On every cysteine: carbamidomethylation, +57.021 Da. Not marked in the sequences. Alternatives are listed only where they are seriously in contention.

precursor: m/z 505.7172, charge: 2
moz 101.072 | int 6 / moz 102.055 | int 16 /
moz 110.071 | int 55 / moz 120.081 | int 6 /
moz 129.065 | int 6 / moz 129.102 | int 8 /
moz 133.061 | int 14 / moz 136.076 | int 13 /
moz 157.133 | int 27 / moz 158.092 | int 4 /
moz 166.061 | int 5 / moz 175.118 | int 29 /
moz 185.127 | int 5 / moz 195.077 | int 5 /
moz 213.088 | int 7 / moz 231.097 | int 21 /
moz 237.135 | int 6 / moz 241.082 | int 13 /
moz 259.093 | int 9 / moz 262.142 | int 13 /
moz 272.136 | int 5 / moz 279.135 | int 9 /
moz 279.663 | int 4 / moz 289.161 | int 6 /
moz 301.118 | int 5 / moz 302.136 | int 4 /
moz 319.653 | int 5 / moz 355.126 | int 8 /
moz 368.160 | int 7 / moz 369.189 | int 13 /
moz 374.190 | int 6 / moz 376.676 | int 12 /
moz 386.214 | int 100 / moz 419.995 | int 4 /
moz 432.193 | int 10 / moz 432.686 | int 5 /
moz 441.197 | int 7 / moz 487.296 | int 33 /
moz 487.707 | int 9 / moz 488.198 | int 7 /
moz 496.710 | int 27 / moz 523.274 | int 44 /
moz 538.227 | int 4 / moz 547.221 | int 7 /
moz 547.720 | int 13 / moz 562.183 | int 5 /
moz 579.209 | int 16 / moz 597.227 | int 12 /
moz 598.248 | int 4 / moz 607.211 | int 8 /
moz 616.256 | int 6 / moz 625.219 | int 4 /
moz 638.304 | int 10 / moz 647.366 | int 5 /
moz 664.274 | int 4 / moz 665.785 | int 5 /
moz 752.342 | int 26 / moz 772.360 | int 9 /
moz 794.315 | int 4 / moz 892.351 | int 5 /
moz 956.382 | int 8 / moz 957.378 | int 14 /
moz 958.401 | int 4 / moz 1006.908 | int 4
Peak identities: y1+ +R = 175.118, y2+ +N = 289.161, y3+ +P = 386.214, y4+ +H = 523.274, y4++ = 262.142, y5+ +D = 638.304, y5++ = 319.653, y6+ +N = 752.342, y6++ = 376.676, y7++ +E = 441.197, b2+ +EE = 259.093, b5+ +NDH = 625.219, y1-NH3+ = 158.092, y2-NH3+ = 272.136, y3-NH3+ = 369.189, y6-NH3++ = 368.160, y7-H2O++ = 432.193, y7-NH3++ = 432.686, b2-H2O+ = 241.082, b3-H2O+ = 355.126, b5-H2O+ = 607.211, a1+ = 102.055, a2+ = 231.097, a5+ = 597.227, precursor-H2O++ = 496.710, Imm-H = 110.071
Hits:
1. EENDHPNR | 99%
Modifications: none
Chemical formula: C39H59N15O17
Theoretical neutral mass: 1009.4213 Da
Precursor mass error: -1.5 ppm
Explained intensity: 61%
Bonds covered: 7 of 7
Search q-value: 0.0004
Organism: Saccharomyces cerevisiae
Precursor neutral mass: 1009.420 Da
Specificity: one end was not made by the enzyme
Order taken from the database: none

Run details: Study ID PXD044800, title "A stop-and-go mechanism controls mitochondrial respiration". In terms of species, the sample is from Saccharomyces cerevisiae. The sample: material: mitochondria. The digestion used trypsin. Mass spectrometer: Orbitrap Exploris 480.